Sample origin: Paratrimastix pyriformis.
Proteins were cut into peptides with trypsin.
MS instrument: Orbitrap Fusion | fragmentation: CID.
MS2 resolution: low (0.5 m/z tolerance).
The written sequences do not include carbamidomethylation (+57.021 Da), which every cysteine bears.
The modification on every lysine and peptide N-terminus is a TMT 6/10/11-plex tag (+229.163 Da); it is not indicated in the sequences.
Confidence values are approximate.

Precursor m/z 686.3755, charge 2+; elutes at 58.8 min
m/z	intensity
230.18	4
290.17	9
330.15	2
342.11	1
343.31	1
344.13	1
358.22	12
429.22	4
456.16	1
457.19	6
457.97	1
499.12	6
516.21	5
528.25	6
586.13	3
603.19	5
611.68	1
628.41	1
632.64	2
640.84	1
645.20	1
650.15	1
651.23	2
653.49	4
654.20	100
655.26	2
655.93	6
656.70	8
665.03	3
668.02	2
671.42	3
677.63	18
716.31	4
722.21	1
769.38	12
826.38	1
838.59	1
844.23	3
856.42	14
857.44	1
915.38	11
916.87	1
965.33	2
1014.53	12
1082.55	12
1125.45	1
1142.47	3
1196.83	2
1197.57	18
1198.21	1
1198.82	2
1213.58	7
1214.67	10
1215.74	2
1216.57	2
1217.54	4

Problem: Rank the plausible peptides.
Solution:
- QVAQLSPEDR: 99%

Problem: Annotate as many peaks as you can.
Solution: 290.17 [y2], 358.22 [b1], 429.22 [a2], 457.19 [b2], 499.12 [y4-NH3], 516.21 [y4], 528.25 [b3], 586.13 [y5-NH3], 603.19 [y5], 677.63 [parent-H2O 2+], 716.31 [y6], 769.38 [b5], 844.23 [y7], 856.42 [b6], 857.44 [b6 isotope], 915.38 [y8], 1014.53 [y9], 1082.55 [b8], 1197.57 [b9]

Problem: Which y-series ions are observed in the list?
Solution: y2, y4, y5, y6, y7, y8 and y9.

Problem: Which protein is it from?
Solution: protein-tyrosine-phosphatase (PAPYR_1863, A0ABQ8UYB5), residues 354 to 363.